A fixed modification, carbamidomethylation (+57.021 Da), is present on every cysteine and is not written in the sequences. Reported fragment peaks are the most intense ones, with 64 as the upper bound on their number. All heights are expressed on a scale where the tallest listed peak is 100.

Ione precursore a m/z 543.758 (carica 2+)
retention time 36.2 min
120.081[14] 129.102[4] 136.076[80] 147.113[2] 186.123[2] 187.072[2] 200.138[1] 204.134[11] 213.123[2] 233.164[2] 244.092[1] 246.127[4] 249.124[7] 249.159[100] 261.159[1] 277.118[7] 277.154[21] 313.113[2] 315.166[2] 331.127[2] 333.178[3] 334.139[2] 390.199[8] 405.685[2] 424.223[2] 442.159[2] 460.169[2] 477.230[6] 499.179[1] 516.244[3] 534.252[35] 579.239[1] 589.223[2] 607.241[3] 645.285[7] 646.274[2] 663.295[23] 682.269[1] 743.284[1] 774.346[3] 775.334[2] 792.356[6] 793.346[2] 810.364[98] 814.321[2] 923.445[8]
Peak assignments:
249.159: a(2)
810.364: y(8)
136.076: Imm-Y
534.252: y(6)
663.295: y(7)
277.154: b(2)
120.081: Imm-F
204.134: y(2)
923.445: y(9)
390.199: y(4)
249.124: internal-FE-CO
277.118: internal-FE
645.285: y(7)-H2O
792.356: y(8)-H2O
477.230: y(5)
129.102: y(1)-H2O
333.178: y(3)
516.244: y(6)-H2O
315.166: y(3)-H2O
405.685: y(8)++
187.072: internal-EG
646.274: y(7)-NH3
147.113: y(1)
331.127: internal-EGSG
186.123: y(2)-H2O
424.223: b(3)
233.164: internal-IF-CO
334.139: internal-FEG
261.159: internal-IF
244.092: internal-GEG
Best hit: YIFEGSGEGK
Confidence in the match: high
Other contenders: nothing close
Elemental formula: C49H71N11O17; Monoisotopic mass: 1085.5029 Da; Bond coverage: 9 of 9; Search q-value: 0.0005; Protein: DNA, SC111 (AO090701000238, Q2U8Z1); Location: 48-57; Precursor neutral mass: 1085.501 Da

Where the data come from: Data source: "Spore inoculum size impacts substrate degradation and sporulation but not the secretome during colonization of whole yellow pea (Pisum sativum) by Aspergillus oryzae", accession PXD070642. The study's record names Lathyrus oleraceus and Aspergillus oryzae RIB40. The sample: material: aqueous extract of colonized pea; time: 7 days; medium: whole yellow pea (solid-state fermentation). Proteolysis was carried out with trypsin. For these measurements the instrument was Orbitrap Exploris 480.